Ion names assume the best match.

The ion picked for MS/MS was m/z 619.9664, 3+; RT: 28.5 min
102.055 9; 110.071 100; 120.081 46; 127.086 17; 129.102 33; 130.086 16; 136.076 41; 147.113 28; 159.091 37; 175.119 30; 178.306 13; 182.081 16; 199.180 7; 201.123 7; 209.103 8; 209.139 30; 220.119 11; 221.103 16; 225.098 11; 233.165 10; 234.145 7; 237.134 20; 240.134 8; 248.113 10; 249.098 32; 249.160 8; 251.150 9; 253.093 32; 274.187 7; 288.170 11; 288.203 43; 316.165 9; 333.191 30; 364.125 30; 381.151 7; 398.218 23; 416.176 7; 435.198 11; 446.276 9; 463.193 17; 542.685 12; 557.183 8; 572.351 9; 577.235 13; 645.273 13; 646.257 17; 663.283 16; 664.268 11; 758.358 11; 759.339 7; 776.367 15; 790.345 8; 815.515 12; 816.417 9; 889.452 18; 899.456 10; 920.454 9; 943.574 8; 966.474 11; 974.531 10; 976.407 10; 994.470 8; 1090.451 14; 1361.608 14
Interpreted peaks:
182.08 → y1
790.35 → y6
976.41 → y8
1090.45 → y9
1361.61 → y12
398.22 → b3
233.17 → a2
102.06 → immonium E
110.07 → immonium H
120.08 → immonium F
136.08 → immonium Y
Ranked matches:
* FLHVSALNADREHEGY (confidence 85%)
* anything else (confidence 15%)
Mods: none
Chemical formula: C82H120N24O26
Calculated mass: 1856.8806 Da
Mass error: -1.7 ppm
Share of listed intensity explained: 27%
Bond coverage: 6 of 15
Cleavage: one end was not made by the enzyme

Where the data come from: Organism(s): Scylla paramamosain. Protease for the digest: trypsin. Instrument = Orbitrap Fusion Lumos; fragmentation = HCD.